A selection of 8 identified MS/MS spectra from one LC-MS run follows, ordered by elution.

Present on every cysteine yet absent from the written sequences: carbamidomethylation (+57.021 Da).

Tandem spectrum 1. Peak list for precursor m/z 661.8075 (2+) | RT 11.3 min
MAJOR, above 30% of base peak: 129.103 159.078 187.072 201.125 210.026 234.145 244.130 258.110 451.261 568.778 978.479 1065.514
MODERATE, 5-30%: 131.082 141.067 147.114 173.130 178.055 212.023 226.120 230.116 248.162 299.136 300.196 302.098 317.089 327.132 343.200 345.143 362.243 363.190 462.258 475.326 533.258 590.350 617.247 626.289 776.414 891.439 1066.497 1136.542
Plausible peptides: {"ADASSDDADLKSK": "firm, 99%"}
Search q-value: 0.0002; Residues whose order the peaks leave open: D7-A8
Assignments: 147.114: y(1); 234.145: y(2); 362.243: y(3); 475.326: y(4); 590.350: y(5); 776.414: y(7); 891.439: y(8); 978.479: y(9); 1065.514: y(10); 533.258: y(10)^2; 1136.542: y(11); 568.778: y(11)^2; 626.289: y(12)^2; 187.072: b(2); 258.110: b(3); 345.143: b(4); 129.103: y(1)-H2O; 327.132: b(4)-H2O; 159.078: a(2); 230.116: a(3); 302.098: int DDA

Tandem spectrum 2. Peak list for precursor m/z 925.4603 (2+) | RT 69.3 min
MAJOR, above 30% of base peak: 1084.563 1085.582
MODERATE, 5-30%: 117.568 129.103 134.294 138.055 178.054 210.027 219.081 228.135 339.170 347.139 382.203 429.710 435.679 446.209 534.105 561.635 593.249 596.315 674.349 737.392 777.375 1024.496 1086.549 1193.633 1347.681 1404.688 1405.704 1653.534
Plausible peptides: {"AM(ox)QVGPGGLVFSGEGSGGVK": "good, 90%"}
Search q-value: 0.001; Residues whose order the peaks leave open: A1-M2, P6-G7, G8-F11, S12-K20
Assignments: 777.375: y(9); 1193.633: y(13); 1347.681: y(15); 674.349: y(15)^2; 219.081: b(2); 347.139: b(3); 446.209: b(4); 129.103: y(1)-H2O; 228.135: int GGL

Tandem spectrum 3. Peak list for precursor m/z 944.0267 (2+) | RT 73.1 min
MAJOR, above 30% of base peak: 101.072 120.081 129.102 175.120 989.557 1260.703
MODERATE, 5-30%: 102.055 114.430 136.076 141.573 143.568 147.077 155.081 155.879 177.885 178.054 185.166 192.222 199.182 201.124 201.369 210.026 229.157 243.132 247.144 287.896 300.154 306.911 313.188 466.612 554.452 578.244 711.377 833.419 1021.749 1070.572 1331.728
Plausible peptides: {"QAISGVAASLPPHLSSPVR": "good, 90%"}
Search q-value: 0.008; Taxon: Marchantia polymorpha; Residues whose order the peaks leave open: Q1-I3, S4-V6, A8-L10, P11-V18
Assignments: 175.120: y(1); 989.557: y(9); 1260.703: y(12); 1331.728: y(13); 313.188: b(3); 101.072: a(1)

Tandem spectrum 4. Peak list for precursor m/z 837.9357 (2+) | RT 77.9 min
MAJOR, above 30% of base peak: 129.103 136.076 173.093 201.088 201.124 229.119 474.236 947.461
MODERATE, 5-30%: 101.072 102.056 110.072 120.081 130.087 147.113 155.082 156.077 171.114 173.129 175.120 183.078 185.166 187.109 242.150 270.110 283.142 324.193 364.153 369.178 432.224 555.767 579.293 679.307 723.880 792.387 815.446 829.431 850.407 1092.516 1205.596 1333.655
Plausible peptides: {"EVLQLDEEMKELAK": "good, 90%"}
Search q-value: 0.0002; Taxon: Marchantia polymorpha; Residues whose order the peaks leave open: E1-V2, D6-A13
Assignments: 147.113: y(1); 1092.516: y(9); 1205.596: y(10); 1333.655: y(11); 723.880: y(12)^2; 229.119: b(2); 129.103: y(1)-H2O; 130.087: y(1)-NH3; 324.193: b(3)-H2O; 102.056: a(1); 201.124: a(2); 829.431: precursor-NH3^2; 101.072: immonium Q

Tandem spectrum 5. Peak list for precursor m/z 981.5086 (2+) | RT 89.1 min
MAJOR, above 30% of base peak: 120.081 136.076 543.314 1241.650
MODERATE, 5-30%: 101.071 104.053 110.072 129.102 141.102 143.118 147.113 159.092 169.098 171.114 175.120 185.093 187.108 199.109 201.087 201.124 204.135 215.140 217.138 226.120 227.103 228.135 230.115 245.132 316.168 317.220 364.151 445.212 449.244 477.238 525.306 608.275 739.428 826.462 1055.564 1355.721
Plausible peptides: {"MLAEYIWTQSPVPELGK": "firm, 99%"}
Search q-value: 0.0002; Residues whose order the peaks leave open: M1-L2, T8-Q9, P11-V12, P13-E14
Assignments: 147.113: y(1); 204.135: y(2); 317.220: y(3); 543.314: y(5); 739.428: y(7); 826.462: y(8); 1055.564: y(10); 1241.650: y(11); 245.132: b(2); 316.168: b(3); 445.212: b(4); 608.275: b(5); 129.102: y(1)-H2O; 187.108: y(2)-NH3; 525.306: y(5)-H2O; 217.138: a(2); 143.118: int LG-CO; 171.114: int LG; 185.093: int SP; 199.109: int PE-CO; 201.087: int AE; 227.103: int PE; 230.115: int TQ; 364.151: int AEY; 477.238: int LAEY; 101.071: immonium Q; 104.053: immonium M; 136.076: immonium Y; 159.092: immonium W

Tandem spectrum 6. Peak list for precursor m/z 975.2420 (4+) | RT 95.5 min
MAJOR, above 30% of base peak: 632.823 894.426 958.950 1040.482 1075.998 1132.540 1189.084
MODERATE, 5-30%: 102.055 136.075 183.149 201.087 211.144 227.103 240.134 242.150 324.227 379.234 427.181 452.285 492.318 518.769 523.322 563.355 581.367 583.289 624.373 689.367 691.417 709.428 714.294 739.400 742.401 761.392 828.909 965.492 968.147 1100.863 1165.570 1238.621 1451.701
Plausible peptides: {"ASVPLLQATDPEAEVLLAYEMNGEELTRDHGYPLR": "good, 90%"}
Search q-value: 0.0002; Residues whose order the peaks leave open: A1-L6, A8-D10, P11-E14, N22-D29, H30-R35
Assignments: 742.401: y(6); 828.909: y(14)^2; 894.426: y(15)^2; 958.950: y(16)^2; 1040.482: y(17)^2; 1075.998: y(18)^2; 1132.540: y(19)^2; 1189.084: y(20)^2; 1238.621: y(21)^2; 1451.701: y(25)^2; 968.147: y(25)^3; 581.367: b(6); 709.428: b(7); 240.134: b(3)-H2O; 563.355: b(6)-H2O; 691.417: b(7)-H2O; 183.149: int PL-CO; 201.087: int EA; 211.144: int PL; 227.103: int PE; 242.150: int LQ; 324.227: int PLL; 427.181: int PEAE; 452.285: int PLLQ; 523.322: int PLLQA; 624.373: int PLLQAT; 102.055: immonium E; 136.075: immonium Y

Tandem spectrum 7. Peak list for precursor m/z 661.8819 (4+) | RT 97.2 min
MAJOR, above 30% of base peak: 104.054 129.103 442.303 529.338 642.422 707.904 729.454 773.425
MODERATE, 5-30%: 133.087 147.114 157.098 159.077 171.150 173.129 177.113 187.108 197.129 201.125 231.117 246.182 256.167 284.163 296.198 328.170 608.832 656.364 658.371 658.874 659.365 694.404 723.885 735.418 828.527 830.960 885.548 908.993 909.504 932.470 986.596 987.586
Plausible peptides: {"KLGLDEFEKGVVVMLTGVSISPVVK": "firm, 99%"}
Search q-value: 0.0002; Taxon: Marchantia polymorpha; Residues whose order the peaks leave open: K1-E6, F7-E8, K9-V11
Assignments: 147.114: y(1); 246.182: y(2); 173.129: y(3)^2; 442.303: y(4); 529.338: y(5); 642.422: y(6); 729.454: y(7); 828.527: y(8); 885.548: y(9); 986.596: y(10); 656.364: b(6); 932.470: b(8); 608.832: b(11)^2; 658.371: b(12)^2; 707.904: b(13)^2; 773.425: b(14)^2; 908.993: b(17)^2; 129.103: y(1)-H2O; 256.167: y(5)-H2O^2; 157.098: int GV; 159.077: int TG; 187.108: int VS; 197.129: int PV; 201.125: int SI; 231.117: int VM; 284.163: int SPV; 296.198: int PVV; 104.054: immonium M; 658.874: b(12)^2 13C

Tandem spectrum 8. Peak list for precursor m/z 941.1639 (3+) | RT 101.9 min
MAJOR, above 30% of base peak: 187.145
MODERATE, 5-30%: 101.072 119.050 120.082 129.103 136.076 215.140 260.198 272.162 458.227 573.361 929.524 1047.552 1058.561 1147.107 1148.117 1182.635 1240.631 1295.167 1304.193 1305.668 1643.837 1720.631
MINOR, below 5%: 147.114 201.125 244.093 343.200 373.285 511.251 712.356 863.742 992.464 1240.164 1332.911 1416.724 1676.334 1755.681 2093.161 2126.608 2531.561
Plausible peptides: {"TLGADATVLVTHNIEDIEQEVAEILK": "good, 90%"}
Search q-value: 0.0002; Taxon: Marchantia polymorpha; Residues whose order the peaks leave open: T1-L2, T7-V8, L9-I17, Q19-V21, A22-E23
Assignments: 147.114: y(1); 260.198: y(2); 373.285: y(3); 187.145: y(3)^2; 573.361: y(5); 929.524: y(8); 1058.561: y(9); 2093.161: y(18); 1147.107: y(20)^2; 1182.635: y(21)^2; 1240.164: y(22)^2; 1304.193: y(24)^2; 215.140: b(2); 272.162: b(3); 343.200: b(4); 458.227: b(5); 129.103: y(1)-H2O; 1295.167: y(24)-H2O^2; 511.251: b(6)-H2O; 201.125: int TV; 244.093: int GAD; 101.072: immonium Q

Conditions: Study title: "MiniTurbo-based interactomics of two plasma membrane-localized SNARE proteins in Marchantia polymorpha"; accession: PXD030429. Taxonomy: Marchantia polymorpha. Streptavidin or Myc-Trap pulldown, on-bead trypsin digestion, stage-tip desalting; nanoLC C18 (EASY-nLC) coupled to Q Exactive (Plus), DDA Top10/Top15 HCD. Proteins were subjected to digestion with trypsin. How were the spectra acquired? On Q Exactive, using HCD.